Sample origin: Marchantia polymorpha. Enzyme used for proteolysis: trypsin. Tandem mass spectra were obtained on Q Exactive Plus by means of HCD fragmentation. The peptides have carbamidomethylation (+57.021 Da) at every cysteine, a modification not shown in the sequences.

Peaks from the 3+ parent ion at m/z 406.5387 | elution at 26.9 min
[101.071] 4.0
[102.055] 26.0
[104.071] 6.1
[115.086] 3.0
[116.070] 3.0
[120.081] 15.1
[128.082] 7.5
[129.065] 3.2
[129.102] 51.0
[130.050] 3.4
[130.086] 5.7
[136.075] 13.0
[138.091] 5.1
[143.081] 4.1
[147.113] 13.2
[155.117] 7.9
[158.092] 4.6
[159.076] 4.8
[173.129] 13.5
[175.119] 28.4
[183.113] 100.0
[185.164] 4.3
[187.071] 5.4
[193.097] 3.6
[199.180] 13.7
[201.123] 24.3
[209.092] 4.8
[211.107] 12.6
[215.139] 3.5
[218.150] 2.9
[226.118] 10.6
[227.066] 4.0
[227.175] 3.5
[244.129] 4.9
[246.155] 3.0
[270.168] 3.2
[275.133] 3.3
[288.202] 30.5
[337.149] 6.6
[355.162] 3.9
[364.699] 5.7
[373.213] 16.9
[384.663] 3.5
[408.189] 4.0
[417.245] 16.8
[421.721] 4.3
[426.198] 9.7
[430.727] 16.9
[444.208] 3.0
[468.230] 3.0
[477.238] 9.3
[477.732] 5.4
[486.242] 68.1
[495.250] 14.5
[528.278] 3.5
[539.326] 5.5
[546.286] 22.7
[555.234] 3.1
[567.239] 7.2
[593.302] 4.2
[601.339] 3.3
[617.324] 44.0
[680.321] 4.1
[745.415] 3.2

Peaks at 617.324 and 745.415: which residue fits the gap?
The spacing of 128.091 matches lysine (K), whose residue mass is 128.095.

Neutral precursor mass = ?
Take the m/z, subtract 1.00728, multiply what remains by 3, and you get 1216.594 Da.

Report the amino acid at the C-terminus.
R (arginine).

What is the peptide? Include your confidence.
1) EVEDKAEELR: very strong

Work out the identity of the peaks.
102.055	a1
158.092	y1-NH3
175.119	y1
201.123	a2
211.107	b2-H2O
244.129	int. DK
288.202	y2
364.699	y6-NH3 2+
373.213	y6 2+
417.245	y3
421.721	y7-H2O 2+
430.727	y7 2+
444.208	int. EDKA
486.242	y8-H2O 2+
495.250	y8 2+
528.278	y4-H2O
546.286	y4
617.324	y5
745.415	y6

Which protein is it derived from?
PCI domain-containing protein (AXG93_215s1240, A0A176W3S2), residues 224 to 233 (other genes whose proteins hold it: 1).

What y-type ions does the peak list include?
y1, y2, y3, y4, y5, y6, y7 and y8.

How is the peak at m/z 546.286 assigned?
The peak at m/z 546.286 belongs to y4, i.e. the last 4 residues (EELR), charge 1+.